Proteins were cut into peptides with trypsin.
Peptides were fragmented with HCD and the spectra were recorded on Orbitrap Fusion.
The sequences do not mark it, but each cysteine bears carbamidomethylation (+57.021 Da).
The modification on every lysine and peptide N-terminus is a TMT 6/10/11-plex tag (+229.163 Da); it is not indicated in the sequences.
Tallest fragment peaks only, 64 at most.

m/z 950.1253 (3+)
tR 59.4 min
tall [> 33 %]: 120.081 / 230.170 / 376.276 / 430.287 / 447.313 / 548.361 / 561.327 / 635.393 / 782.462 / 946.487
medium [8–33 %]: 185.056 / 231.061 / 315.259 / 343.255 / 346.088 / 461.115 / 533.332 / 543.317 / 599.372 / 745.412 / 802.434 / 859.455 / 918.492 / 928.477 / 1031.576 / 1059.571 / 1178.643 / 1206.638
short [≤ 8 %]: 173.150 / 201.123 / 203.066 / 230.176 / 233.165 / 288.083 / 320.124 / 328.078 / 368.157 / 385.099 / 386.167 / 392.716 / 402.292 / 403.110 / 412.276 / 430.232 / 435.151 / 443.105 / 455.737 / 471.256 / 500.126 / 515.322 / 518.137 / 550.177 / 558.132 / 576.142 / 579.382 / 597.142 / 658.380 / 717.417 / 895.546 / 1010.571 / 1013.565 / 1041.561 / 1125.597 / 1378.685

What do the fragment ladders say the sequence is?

The precursor's neutral mass is 2847.354 Da, given m/z 950.1253 and charge 3+.

In the y series, reading runs from the C-terminus and begins at water plus a proton (19.018):
y1 376.276: +357.258 = K(+229.16)
y2 447.313: +71.037 = A
y3 548.361: +101.048 = T
y4 635.393: +87.032 = S
y5 782.462: +147.069 = F
y6 895.546: +113.084 = L/I
y7 1010.571: +115.025 = D
y8 1125.597: +115.026 = D
Subtracting the last y ion from MH+: 1722.76 = a stretch of undetermined residues

Start at 1.007 (a proton) and follow the b series from the N-terminus:
b1 343.255: +342.248 = L/I with the terminal +229.16
b2 430.287: +87.032 = S
b3 561.327: +131.040 = M
b4 658.380: +97.053 = P
b5 745.412: +87.032 = S
b6 802.434: +57.022 = G
b7 859.455: +57.021 = G
b8 946.487: +87.032 = S
b9 1059.571: +113.084 = L/I
b10 1206.638: +147.067 = F
b12 1378.685: +172.047 = tentatively D + G, order unknown

The complement of y 1125.597 lies 345.09 from b 1378.685: a stretch of undetermined residues

That gives LSMPSGGSLF[172.047 Da][345.09 Da]DDLFSTAK; these steps do not settle the rest. Mass does not tell L from I, so L stands for either.

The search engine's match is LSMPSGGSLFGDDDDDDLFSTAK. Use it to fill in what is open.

172.047 = GD (calculated 172.048)
345.09 = DDD (calculated 345.081)
The peptide's calculated mass is 2847.353 Da.

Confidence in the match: 0.99
Fragment matches:
* 376.276 = y(1)
* 447.313 = y(2)
* 548.361 = y(3)
* 635.393 = y(4)
* 782.462 = y(5)
* 895.546 = y(6)
* 1010.571 = y(7)
* 1125.597 = y(8)
* 343.255 = b(1)
* 430.287 = b(2)
* 561.327 = b(3)
* 658.380 = b(4)
* 745.412 = b(5)
* 802.434 = b(6)
* 859.455 = b(7)
* 946.487 = b(8)
* 1059.571 = b(9)
* 1206.638 = b(10)
* 1378.685 = b(12)
* 412.276 = b(2)-H2O
* 543.317 = b(3)-H2O
* 928.477 = b(8)-H2O
* 1041.561 = b(9)-H2O
* 315.259 = a(1)
* 402.292 = a(2)
* 533.332 = a(3)
* 717.417 = a(5)
* 918.492 = a(8)
* 1031.576 = a(9)
* 1178.643 = a(10)
* 201.123 = SL internal
* 203.066 = DD-CO internal
* 231.061 = DD internal
* 288.083 = GDD internal
* 320.124 = FGD internal
* 346.088 = DDD internal
* 386.167 = PSGGS internal
* 403.110 = GDDD internal
* 435.151 = FGDD internal
* 461.115 = DDDD internal
* 120.081 = imm(F)
* 230.170 = tag ion